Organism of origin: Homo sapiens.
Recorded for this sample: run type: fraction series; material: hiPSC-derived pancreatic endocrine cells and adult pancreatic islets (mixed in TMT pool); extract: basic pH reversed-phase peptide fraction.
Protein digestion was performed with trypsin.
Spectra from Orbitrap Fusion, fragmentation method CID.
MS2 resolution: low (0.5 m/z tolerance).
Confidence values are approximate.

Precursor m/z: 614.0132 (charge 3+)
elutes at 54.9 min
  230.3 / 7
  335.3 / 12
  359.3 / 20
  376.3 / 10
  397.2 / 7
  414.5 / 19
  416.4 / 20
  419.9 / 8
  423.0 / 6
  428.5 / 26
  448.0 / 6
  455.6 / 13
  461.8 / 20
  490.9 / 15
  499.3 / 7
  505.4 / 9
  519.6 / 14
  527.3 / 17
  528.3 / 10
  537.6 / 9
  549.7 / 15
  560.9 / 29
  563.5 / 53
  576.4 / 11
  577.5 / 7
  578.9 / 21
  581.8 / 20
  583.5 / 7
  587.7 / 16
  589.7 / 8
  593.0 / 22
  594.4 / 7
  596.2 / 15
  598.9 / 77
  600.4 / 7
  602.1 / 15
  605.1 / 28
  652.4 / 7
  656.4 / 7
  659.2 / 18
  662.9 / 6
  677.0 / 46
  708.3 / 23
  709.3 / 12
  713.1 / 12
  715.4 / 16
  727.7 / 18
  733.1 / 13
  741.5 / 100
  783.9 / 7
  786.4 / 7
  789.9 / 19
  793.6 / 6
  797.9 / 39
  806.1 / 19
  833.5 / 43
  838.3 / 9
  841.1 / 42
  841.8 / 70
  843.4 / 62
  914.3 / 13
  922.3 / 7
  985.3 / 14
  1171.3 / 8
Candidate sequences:
1) (tmt)-SVPRGEAAGAVQELAR | 0.99
Elemental formula: C75[13C]4H135N24[15N]O25; Error: +0.7 ppm; Share of listed intensity explained: 37%; From protein: ProSAAS (PCSK1N, Q9UHG2); Position in protein: 62-77; Neutral mass: 1839.018 Da; Residues the ladder does not order: S1-V2, P3-R4, G5-E6, V11-Q12
Labelled peaks: b4^2 at 335.3, y3 at 359.3, b2 at 416.4, b6^2 at 428.5, b8^2 at 499.3, b10^2 at 563.5, b4-17 at 652.4, b12^2 at 677.0, y14^2 at 713.1, y6 at 715.4, b13^2 at 741.5, y7 at 786.4, b14^2 at 797.9, b15^2 at 833.5, y8 at 843.4